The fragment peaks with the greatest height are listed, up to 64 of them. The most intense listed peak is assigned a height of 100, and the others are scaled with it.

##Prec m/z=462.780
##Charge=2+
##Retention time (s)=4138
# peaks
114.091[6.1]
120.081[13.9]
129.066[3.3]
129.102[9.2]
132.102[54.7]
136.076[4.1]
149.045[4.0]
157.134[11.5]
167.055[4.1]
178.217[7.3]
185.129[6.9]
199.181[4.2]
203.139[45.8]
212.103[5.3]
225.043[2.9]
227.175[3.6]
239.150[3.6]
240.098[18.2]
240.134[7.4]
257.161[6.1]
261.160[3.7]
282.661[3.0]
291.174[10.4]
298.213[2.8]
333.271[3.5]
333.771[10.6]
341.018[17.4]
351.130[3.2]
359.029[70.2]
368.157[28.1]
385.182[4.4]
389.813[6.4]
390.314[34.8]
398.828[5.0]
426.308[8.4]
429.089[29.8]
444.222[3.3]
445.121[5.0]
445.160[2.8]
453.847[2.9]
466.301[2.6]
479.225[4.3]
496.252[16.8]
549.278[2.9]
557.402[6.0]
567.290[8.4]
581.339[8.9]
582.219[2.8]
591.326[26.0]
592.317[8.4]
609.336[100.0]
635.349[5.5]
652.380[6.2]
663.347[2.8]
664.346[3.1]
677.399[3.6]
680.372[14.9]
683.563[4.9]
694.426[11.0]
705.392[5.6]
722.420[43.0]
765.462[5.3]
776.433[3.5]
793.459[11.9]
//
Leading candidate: (pyro)-QQQKIIAL 99%
Mods: cyclisation to pyroglutamate on the N-terminus; Formula: C42H73N11O12; Theoretical neutral mass: 923.5440 Da; Protein match: Class E basic helix-loop-helix protein 40 (BHLHE40, O14503); Location: 114-121; Stretches of unproven order: Q1-Q2
Ions assigned:
b5 609.336
y1 132.102
y2 203.139
b6 722.420
b3 368.157
b5-H2O 591.326
b2 240.098
b4 496.252
b7 793.459
a6 694.426
a5 581.339
int. KIIA 426.308
y2-H2O 185.129
int. QK 257.161
y1-H2O 114.091
y5 557.402
b6-NH3 705.392
a7 765.462
a2 212.103
b4-NH3 479.225
int. II-CO 199.181
int. II 227.175
b7-NH3 776.433
b3-NH3 351.130
y3-H2O 298.213

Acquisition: Sample source (organism): Homo sapiens. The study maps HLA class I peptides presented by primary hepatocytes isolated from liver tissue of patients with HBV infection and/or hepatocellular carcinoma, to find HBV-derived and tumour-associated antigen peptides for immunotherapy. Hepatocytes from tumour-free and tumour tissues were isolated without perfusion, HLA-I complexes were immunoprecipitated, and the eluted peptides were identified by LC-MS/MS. Sample conditions: extract: HLA-I bound peptides (immunoprecipitation). The analysis was done without digesting the sample with a protease. MS instrument: Orbitrap Fusion Lumos | fragmentation: HCD.